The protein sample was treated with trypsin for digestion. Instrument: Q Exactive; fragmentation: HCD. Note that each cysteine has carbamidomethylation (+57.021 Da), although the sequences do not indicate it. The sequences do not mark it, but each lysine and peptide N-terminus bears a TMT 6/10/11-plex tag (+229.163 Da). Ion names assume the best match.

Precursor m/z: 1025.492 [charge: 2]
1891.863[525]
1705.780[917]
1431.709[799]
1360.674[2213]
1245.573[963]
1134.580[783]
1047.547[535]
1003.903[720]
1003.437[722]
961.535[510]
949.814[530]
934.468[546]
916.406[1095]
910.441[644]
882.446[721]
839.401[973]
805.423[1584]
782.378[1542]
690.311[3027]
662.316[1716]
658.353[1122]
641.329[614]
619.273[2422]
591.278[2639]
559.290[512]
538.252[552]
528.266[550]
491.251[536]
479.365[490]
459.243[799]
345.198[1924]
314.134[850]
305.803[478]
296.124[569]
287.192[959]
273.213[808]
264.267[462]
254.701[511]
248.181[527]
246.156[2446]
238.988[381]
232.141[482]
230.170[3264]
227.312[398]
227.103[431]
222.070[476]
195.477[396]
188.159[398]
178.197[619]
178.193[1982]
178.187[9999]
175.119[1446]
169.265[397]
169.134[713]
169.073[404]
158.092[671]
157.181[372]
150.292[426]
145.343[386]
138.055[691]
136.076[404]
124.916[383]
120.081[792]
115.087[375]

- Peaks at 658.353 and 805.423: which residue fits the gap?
  The spacing comes out at 147.070. That corresponds to phenylalanine (F), residue mass 147.068.

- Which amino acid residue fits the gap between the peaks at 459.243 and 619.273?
  Observed difference: 160.030. Matching residue: cysteine (C) with carbamidomethylation. Residue mass: 160.031.

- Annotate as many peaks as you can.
  imm F	120.081
y1-NH3	158.092
y1	175.119
int PE	227.103
cleaved tag	230.170
y2	246.156
int PES-H2O	296.124
int PES	314.134
b1	345.198
b2	459.243
a3	591.278
b3	619.273
y6-NH3	641.329
y6	658.353
a4	662.316
b4	690.311
y7	805.423
b6	916.406
y8	934.468
b7	1003.437
y9	1047.547
y10	1134.580
b9	1245.573
y12	1360.674
y13	1431.709
y15	1705.780

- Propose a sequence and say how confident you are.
  DNCAPESIEFPVSEAR [very strong]

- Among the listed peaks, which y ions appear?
  y1, y2, y6, y7, y8, y9, y10, y12, y13 and y15.